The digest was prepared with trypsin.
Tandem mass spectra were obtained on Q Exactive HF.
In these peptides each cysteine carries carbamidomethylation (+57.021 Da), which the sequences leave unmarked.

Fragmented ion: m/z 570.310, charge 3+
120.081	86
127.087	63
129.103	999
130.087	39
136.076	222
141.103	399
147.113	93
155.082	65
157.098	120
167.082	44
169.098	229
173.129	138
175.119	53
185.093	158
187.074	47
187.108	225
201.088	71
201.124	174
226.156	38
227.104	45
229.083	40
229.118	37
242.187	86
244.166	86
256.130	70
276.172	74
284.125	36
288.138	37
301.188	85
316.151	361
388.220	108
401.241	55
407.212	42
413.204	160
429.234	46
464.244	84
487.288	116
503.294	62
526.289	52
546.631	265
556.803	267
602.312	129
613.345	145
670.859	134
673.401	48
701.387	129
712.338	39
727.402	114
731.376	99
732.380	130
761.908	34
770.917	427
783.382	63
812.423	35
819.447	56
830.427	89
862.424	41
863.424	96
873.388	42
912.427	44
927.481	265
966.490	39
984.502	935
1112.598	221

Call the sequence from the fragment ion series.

Given a precursor m/z of 570.310 and a charge of 3+, the neutral mass equals 1707.908 Da.

The y series goes from the C-terminus, and its starting value is water plus a proton (19.018):
y1 147.113: +128.095 = K
y2 244.166: +97.053 = P
y3 301.188: +57.022 = G
y4 388.220: +87.032 = S
y5 487.288: +99.068 = V
y6 602.312: +115.024 = D
y7 701.387: +99.075 = V
y8 830.427: +129.040 = E
y9 927.481: +97.054 = P
y10 984.502: +57.021 = G
y11 1112.598: +128.096 = K
What remains between the final y ion and the whole peptide (MH+)? 596.32 = residues left unassigned

Stepping through the b ions from the N-terminus, beginning from a proton (1.007):
b2 169.098: +168.091 = a gap that could be A + P
b3 256.130: +87.032 = S

Given the precursor mass, the b ion at 256.130 and the y ion at 1112.598 break bonds that are 341.19 apart: residues left unassigned

So far the sequence reads [168.091 Da]S[341.19 Da]KGPEVDVSGPK, with masses in place of the unread parts.

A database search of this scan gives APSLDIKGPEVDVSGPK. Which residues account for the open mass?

AP weighs 168.090, for the gap of 168.091.
LDI weighs 341.195, for the gap of 341.19.
Peptide mass: 1707.904 Da (calculated).

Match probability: 0.99
Explained peaks: 147.11 [y1], 244.17 [y2], 301.19 [y3], 388.22 [y4], 487.29 [y5], 602.31 [y6], 701.39 [y7], 830.43 [y8], 927.48 [y9], 464.24 [y9++], 984.50 [y10], 1112.60 [y11], 556.80 [y11++], 613.35 [y12++], 670.86 [y13++], 727.40 [y14++], 770.92 [y15++], 819.45 [y16++], 546.63 [y16+++], 169.10 [b2], 256.13 [b3], 129.10 [y1-H2O], 130.09 [y1-NH3], 226.16 [y2-H2O], 812.42 [y8-H2O], 966.49 [y10-H2O], 761.91 [y15-H2O++], 141.10 [a2], 127.09 [int(GP-CO)], 155.08 [int(GP)], 157.10 [int(PS-CO)], 167.08 [int(PS-H2O)], 173.13 [int(SL-CO)], 185.09 [int(PS)], 187.11 [int(VS)], 201.12 [int(SL)], 227.10 [int(PE)], 229.12 [int(LD)], 242.19 [int(IK)], 284.13 [int(GPE)], 316.15 [int(SLD)], 413.20 [int(PSLD)], 429.23 [int(SLDI)], 526.29 [int(PSLDI)]